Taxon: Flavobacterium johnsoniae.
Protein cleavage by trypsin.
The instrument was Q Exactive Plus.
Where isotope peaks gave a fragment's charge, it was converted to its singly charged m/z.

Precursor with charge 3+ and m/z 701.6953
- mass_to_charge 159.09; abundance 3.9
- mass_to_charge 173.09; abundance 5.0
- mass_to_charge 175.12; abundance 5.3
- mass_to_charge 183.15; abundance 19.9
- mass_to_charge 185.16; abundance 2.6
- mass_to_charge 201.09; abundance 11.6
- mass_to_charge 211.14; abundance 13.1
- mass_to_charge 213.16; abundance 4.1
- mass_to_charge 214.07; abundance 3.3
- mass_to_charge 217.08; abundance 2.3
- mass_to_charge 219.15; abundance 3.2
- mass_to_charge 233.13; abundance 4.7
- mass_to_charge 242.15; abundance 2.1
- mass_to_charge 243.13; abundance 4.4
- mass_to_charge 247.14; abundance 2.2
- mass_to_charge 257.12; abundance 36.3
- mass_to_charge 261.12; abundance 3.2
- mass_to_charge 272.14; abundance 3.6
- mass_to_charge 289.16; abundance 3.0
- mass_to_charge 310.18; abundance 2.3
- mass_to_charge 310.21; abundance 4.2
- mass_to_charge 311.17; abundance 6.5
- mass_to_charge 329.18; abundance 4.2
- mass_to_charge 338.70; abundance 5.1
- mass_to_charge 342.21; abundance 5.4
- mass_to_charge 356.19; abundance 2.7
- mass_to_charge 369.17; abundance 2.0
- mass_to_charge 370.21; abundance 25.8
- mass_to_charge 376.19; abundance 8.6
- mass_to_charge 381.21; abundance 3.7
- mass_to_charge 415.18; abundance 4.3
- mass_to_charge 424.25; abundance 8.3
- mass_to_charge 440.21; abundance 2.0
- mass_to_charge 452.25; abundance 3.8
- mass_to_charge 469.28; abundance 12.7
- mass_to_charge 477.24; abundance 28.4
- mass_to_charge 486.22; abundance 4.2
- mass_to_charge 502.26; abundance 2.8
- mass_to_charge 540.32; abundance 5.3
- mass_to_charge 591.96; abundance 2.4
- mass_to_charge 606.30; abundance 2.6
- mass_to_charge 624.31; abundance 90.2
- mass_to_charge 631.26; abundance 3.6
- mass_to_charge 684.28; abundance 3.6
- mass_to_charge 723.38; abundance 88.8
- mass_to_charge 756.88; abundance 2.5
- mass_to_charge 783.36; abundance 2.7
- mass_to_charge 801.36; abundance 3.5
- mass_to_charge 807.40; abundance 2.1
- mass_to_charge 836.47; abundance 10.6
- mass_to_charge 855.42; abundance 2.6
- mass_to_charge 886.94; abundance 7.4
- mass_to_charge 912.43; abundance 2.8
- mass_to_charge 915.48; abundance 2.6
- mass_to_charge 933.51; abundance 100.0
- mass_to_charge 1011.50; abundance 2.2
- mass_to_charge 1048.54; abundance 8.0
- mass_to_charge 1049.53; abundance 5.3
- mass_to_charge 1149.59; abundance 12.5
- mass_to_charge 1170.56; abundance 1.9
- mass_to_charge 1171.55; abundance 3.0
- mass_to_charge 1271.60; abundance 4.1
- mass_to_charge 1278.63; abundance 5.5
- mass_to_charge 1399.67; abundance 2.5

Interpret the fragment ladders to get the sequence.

Precursor m/z 701.6953 at 3+ works out to 2102.064 Da neutral mass.

The y series goes from the C-terminus, and its starting value is water plus a proton (19.018):
y1 175.12: +156.10 = R
y2 289.16: +114.04 = N
y3 376.19: +87.03 = S
y4 477.24: +101.05 = T
y5 624.31: +147.07 = F
y6 723.38: +99.07 = V
y7 836.47: +113.09 = L/I
y8 933.51: +97.04 = P
y9 1048.54: +115.03 = D
y10 1149.59: +101.05 = T
y11 1278.63: +129.04 = E
What is left from the last y ion to MH+: 824.44 = a gap that this step does not resolve

b-ion ladder, read starting at the N-terminus, from a single proton (1.007):
b ion 257.12: +256.11 = tentatively Q + Q
b ion 370.21: +113.09 = L/I
b ion 469.28: +99.07 = V
b ion 540.32: +71.04 = A
b ion 1170.56: +630.24 = a gap that this step does not resolve

Joining the ladders at b 540.32 and y 1278.63: 285.13 = a gap that could be E + R, or V + W

Result: [gap 256.11]LVA[gap 285.13]ETDPLVFTSNR, incomplete where a mass is shown. Each L may be isoleucine.

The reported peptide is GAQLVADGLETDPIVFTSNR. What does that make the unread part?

GAQ weighs 256.117, for the gap of 256.11.
DGL weighs 285.132, for the gap of 285.13.
Its calculated mass is 2102.064 Da, and the precursor gives 2102.064.

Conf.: 99%
Matched peaks: 175.12 (y1+), 183.15 (int. PI-CO), 185.16 (int. LV-CO), 211.14 (int. PI), 213.16 (int. LV), 217.08 (int. TD), 219.15 (int. VF-CO), 242.15 (int. QL), 243.13 (int. LE), 247.14 (int. VF), 257.12 (b3+), 272.14 (y2-NH3+), 289.16 (y2+), 310.21 (int. PIV), 342.21 (a4+), 370.21 (b4+), 376.19 (y3+), 415.18 (int. DGLE), 452.25 (b5-NH3+), 469.28 (b5+), 477.24 (y4+), 540.32 (b6+), 606.30 (y5-H2O+), 624.31 (y5+), 723.38 (y6+), 836.47 (y7+), 933.51 (y8+), 1048.54 (y9+), 1149.59 (y10+), 1170.56 (b12+), 1278.63 (y11+)